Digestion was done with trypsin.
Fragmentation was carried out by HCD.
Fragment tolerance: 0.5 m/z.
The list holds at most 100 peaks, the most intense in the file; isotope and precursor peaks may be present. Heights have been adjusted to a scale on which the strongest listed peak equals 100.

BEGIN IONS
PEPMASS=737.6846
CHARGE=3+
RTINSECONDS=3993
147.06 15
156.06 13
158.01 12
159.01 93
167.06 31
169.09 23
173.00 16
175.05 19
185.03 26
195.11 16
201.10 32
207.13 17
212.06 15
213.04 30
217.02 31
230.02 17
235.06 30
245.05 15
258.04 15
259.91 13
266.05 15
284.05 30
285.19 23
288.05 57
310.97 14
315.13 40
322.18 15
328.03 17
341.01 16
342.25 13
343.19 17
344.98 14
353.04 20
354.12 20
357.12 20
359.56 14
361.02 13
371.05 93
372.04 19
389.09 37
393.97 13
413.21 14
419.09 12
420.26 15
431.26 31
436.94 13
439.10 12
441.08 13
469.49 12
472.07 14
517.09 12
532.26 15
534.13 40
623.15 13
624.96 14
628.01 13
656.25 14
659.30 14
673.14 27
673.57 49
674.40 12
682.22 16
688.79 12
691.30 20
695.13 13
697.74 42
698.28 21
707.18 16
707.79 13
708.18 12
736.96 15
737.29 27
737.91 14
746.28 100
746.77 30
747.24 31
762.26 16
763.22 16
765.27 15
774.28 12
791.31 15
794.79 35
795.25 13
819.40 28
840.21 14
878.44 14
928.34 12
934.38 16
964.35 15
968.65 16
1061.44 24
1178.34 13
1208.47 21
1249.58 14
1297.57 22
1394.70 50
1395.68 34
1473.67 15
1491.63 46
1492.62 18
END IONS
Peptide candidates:
* [Carbamyl]-DETYAPPPFSEDKFIFHK 90%
Modifications: carbamylation on the N-terminus
Theoretical neutral mass: 2210.0320 Da
Mass error: -0.0 ppm
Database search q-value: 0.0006
Measured neutral mass: 2210.032 Da
Residues whose order the peaks leave open: Y4-A5, F14-I15
Labelled peaks:
y1 +K	147.06
y2 +H	284.05
y3 +F	431.26
y5 +FI	691.30
y6 +K	819.40
y7 +D	934.38
y8++ +E	532.26
y10 +FS	1297.57
y11 +P	1394.70
y11++	697.74
y12 +P	1491.63
y12++	746.28
y13++ +P	794.79
b1 +[Carbamyl]-D	159.01
b2 +E	288.05
b3 +T	389.09
b5 +YA	623.15
b9	1061.44
b16++	964.35
y3-H2O	413.21
b3-H2O	371.05
b4-H2O	534.13
b3-H2O M+1	372.04
y11 M+1	1395.68
y12 M+1	1492.62